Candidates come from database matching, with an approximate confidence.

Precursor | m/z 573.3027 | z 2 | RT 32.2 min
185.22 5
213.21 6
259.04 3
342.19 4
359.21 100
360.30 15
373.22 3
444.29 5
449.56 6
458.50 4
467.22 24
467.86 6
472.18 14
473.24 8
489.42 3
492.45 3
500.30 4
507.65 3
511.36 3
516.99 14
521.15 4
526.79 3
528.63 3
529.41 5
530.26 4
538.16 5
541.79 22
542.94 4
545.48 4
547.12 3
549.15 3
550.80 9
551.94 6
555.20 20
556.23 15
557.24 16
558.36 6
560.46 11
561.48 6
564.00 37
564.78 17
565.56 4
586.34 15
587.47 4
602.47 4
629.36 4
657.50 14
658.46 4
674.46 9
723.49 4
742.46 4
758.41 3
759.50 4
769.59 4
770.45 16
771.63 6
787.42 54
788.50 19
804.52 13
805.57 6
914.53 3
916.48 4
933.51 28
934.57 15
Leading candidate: IVEM(+15.99)ANIPSR
Certainty: firm
Alternative assignments: none found
Chemical formula: C48H84N14O16S; Calculated monoisotopic mass: 1144.5910 Da; Explained intensity: 66%; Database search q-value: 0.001; Protein match: Large ribosomal subunit protein uL10 (rplJ, Q18CE8); Location: 124-133; Measured neutral mass: 1144.591 Da; Order not shown by the fragments: P8-R10
Identified fragments:
| m/z | ion |
|---|---|
| 185.22 | a2 |
| 213.21 | b2 |
| 359.21 | y3 |
| 360.30 | y3 iso1 |
| 467.22 | y8(2+) |
| 472.18 | y4 |
| 489.42 | b4 |
| 516.99 | y9(2+) |
| 560.46 | b5 |
| 564.00 | prec-18(2+) |
| 586.34 | y5 |
| 587.47 | y5 iso1 |
| 657.50 | y6 |
| 658.46 | y6 iso1 |
| 674.46 | b6 |
| 759.50 | a7 |
| 769.59 | b7-18 |
| 770.45 | b7-17 |
| 771.63 | b7-17 iso1 |
| 787.42 | b7 |
| 788.50 | b7 iso1 |
| 804.52 | y7 |
| 805.57 | y7 iso1 |
| 916.48 | y8-17 |
| 933.51 | y8 |
| 934.57 | y8 iso1 |

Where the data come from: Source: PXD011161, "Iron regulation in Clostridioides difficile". In terms of species, the sample is from Clostridioides difficile 050-P50-2011. Experimental condition: material: cells (cytoplasmic proteome); genotype: wild type; treatment: low iron; dose: 0.2 µM iron; time: exponential growth phase; medium: Clostridium difficile minimal medium (CDMM). The protease used was trypsin. Data were collected with CID fragmentation on LTQ Orbitrap Elite. MS2 resolution: low (0.5 m/z tolerance).